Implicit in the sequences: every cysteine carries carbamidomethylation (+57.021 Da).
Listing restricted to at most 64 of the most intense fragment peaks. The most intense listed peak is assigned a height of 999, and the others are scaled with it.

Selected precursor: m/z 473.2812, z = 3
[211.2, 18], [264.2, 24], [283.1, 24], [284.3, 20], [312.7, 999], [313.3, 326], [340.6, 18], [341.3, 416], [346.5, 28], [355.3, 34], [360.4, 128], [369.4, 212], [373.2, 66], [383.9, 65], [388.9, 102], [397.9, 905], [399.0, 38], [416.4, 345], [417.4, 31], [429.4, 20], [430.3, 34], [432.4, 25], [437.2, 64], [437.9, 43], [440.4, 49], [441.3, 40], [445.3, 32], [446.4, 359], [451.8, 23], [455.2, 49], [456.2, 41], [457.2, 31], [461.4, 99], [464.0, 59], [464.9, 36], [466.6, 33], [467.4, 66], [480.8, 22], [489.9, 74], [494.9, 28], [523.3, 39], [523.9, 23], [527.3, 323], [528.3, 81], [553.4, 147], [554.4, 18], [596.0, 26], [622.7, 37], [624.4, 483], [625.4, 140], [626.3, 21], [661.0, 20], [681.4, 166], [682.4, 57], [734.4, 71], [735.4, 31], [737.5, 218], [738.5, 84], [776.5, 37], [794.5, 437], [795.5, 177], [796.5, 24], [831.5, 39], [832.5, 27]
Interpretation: GRLLPSLGPPGPTR
Confidence in the match: confident
Cleavages seen: 5 of 13
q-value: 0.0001
Neutral mass: 1416.822 Da
Marked peaks: 312.7 -> b6^2 or y6^2, 341.3 -> y7^2, 360.4 -> b7-H2O^2, 369.4 -> b7^2, 373.2 -> y3, 388.9 -> b8-H2O^2 or y8-H2O^2, 397.9 -> y8^2 or b8^2, 430.3 -> y4, 440.4 -> b4, 446.4 -> b9^2, 489.9 -> y10^2, 494.9 -> b10^2, 527.3 -> y5, 528.3 -> y5 M+1, 624.4 -> y6 or b6, 681.4 -> y7, 682.4 -> y7 M+1, 737.5 -> b7, 738.5 -> b7 M+1, 794.5 -> y8 or b8

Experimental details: The sample: run type: standard; material: synthetic tryptic peptide pool. MS2 spectra: CID, acquired on Orbitrap Fusion ETD. MS2 resolution: low (0.5 m/z tolerance). The sample consists of synthetic peptides.